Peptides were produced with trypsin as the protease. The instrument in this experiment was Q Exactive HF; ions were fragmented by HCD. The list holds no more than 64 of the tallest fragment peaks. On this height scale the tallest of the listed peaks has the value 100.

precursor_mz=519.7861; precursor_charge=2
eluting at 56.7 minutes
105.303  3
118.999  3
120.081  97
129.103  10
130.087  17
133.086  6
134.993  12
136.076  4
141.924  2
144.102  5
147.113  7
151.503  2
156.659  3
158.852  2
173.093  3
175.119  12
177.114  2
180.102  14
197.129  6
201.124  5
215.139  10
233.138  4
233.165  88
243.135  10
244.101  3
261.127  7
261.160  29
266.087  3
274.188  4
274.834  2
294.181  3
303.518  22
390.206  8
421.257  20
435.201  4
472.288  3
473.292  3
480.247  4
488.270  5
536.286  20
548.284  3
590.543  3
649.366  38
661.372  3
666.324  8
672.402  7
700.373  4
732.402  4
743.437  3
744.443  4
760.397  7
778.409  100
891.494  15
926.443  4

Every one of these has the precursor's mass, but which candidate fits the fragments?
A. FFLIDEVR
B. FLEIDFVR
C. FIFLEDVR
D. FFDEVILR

(B)

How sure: 0.99
Labelled peaks: 175.119 y(1), 274.188 y(2), 421.257 y(3), 536.286 y(4), 649.366 y(5), 778.409 y(6), 891.494 y(7), 261.160 b(2), 390.206 b(3), 760.397 y(6)-H2O, 233.165 a(2), 215.139 internal LE-CO, 243.135 internal LE, 120.081 immonium F